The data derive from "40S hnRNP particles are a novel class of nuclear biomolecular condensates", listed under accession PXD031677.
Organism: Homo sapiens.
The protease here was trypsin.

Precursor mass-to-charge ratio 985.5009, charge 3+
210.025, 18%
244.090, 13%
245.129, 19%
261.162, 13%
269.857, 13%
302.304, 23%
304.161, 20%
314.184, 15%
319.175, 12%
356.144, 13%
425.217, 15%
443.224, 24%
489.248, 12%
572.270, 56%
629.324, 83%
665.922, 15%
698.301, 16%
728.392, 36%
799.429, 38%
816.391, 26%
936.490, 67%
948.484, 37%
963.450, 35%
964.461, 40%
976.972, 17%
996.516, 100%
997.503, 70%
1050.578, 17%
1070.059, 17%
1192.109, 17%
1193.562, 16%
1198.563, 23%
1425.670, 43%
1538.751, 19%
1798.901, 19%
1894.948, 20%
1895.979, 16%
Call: GQKEEPFFPPPEEFVFIHAVPVEER, good, 90%
Mods: none
Chemical formula: C140H200N32O39
Bonds covered: 11 of 24
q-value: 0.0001
From protein: Heterogeneous nuclear ribonucleoprotein U-like protein 2 (HNRNPUL2, Q1KMD3)
Position in protein: 415-439
Observed mass: 2953.481 Da
Stretches of unproven order: G1-K3, P6-F7, P10-I17, P21-E23, E24-R25
Annotated peaks:
210.025, 18% unknown
244.090, 13% unknown
245.129, 19% PF internal
261.162, 13% FI internal
269.857, 13% unknown
302.304, 23% unknown
304.161, 20% y2
314.184, 15% b3
319.175, 12% unknown
356.144, 13% EEP internal
425.217, 15% b4-H2O
443.224, 24% b4
489.248, 12% PFFP internal
572.270, 56% b5
629.324, 83% y5
665.922, 15% unknown
698.301, 16% unknown
728.392, 36% y6
799.429, 38% y7
816.391, 26% b7
936.490, 67% y8
948.484, 37% unknown
963.450, 35% b8
964.461, 40% b8 iso1
976.972, 17% unknown
996.516, 100% y17^2
997.503, 70% unknown
1050.578, 17% unknown
1070.059, 17% y18^2
1192.109, 17% y20^2
1193.562, 16% unknown
1198.563, 23% unknown
1425.670, 43% unknown
1538.751, 19% unknown
1798.901, 19% unknown
1894.948, 20% y16
1895.979, 16% unknown